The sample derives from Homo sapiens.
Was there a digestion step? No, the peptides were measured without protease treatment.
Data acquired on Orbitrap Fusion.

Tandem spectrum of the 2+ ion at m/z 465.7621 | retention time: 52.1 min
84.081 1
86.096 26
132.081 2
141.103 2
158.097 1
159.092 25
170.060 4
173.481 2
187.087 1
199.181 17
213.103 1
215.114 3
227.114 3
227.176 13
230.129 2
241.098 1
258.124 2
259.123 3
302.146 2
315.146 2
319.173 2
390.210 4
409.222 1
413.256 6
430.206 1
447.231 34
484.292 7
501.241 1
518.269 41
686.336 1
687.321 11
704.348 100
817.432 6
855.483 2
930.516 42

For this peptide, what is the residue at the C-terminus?
Glycine (G)

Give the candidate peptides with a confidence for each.
LLWAGASRG
Confidence: 99%
Other possibilities: nothing close

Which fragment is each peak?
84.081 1 none
86.096 26 imm L/I
132.081 2 none
141.103 2 none
158.097 1 none
159.092 25 imm W
170.060 4 none
173.481 2 none
187.087 1 none
199.181 17 a2
213.103 1 none
215.114 3 y2-NH3
227.114 3 none
227.176 13 b2
230.129 2 internal WA-CO
241.098 1 none
258.124 2 internal WA
259.123 3 none
302.146 2 y3-NH3
315.146 2 internal WAG
319.173 2 y3
390.210 4 y4
409.222 1 y8 2+
413.256 6 b3
430.206 1 y5-NH3
447.231 34 y5
484.292 7 b4
501.241 1 y6-NH3
518.269 41 y6
686.336 1 y7-H2O
687.321 11 y7-NH3
704.348 100 y7
817.432 6 y8
855.483 2 b8
930.516 42 p

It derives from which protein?
Leucine-rich repeat and fibronectin type III domain-containing protein 1 (LRFN1, Q9P244), residues 23 to 31.

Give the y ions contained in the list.
y3, y4, y5, y6, y7 and y8.

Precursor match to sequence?
Calculated m/z: 465.7614; error: +1.4 ppm.